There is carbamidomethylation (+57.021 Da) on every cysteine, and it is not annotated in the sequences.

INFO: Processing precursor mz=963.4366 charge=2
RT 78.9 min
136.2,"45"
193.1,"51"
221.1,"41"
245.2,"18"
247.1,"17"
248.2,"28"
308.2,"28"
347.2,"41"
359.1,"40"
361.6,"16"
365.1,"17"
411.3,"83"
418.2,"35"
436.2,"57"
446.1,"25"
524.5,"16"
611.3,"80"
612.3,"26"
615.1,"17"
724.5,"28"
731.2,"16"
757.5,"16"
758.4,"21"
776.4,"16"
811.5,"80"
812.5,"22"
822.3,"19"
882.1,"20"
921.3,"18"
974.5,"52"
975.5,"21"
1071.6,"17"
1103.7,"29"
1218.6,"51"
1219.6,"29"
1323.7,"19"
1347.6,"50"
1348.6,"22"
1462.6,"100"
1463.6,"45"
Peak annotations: 136.2 (Imm-Y); 193.1 (a2); 221.1 (b2); 248.2 (y2); 308.2 (b3); 347.2 (b4-H2O); 365.1 (b4); 411.3 (y3); 436.2 (a5); 446.1 (b5-H2O); 611.3 (y5); 612.3 (y5 isotope); 724.5 (y6); 811.5 (y7); 812.5 (y7 isotope); 974.5 (y8); 975.5 (y8 isotope); 1103.7 (y9); 1218.6 (y10); 1219.6 (y10 isotope); 1347.6 (y11); 1348.6 (y11 isotope); 1462.6 (y12); 1463.6 (y12 isotope)
Interpretation: GYSGVDEDEYSISIYTK
Confidence: 0.99
Elemental formula: C85H124N18O33; Theoretical neutral mass: 1924.8578 Da; Cleavages seen: 13 of 16; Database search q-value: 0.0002; Species: Danio rerio; Order not shown by the fragments: G1-Y2, S13-I14, T16-K17

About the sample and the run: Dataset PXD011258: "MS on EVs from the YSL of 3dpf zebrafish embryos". The sample is from Danio rerio. Conditions of this sample: material: extracellular vesicles. Proteins were subjected to digestion with trypsin. Run on LTQ Orbitrap, fragmented with HCD. Fragment masses are of low resolution, good to about 0.5 m/z.